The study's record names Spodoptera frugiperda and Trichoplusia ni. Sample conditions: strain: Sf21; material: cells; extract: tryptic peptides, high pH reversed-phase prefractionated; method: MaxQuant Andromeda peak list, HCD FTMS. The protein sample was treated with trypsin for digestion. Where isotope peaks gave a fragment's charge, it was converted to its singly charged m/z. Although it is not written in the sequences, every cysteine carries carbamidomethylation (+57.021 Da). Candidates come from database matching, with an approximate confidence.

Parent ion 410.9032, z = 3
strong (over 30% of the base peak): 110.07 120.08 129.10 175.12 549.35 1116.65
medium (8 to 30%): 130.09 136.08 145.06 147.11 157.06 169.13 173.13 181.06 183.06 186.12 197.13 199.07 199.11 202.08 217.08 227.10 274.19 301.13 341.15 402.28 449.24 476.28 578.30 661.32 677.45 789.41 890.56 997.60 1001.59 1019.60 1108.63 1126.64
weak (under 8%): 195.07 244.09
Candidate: NPENVKFKVR
Assignment confidence: 99%
Other contenders: none in contention
Mods: none | Mass error: -0.2 ppm | Explained intensity: 37% | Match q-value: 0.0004 | Precursor neutral mass: 1229.688 Da
What each peak is:
120.08 Imm-F
175.12 y(1)
274.19 y(2)
341.15 b(3)
402.28 y(3)
549.35 y(4)
677.45 y(5)
890.56 y(7)
1001.59 y(8)-18
1019.60 y(8)
1116.65 y(9)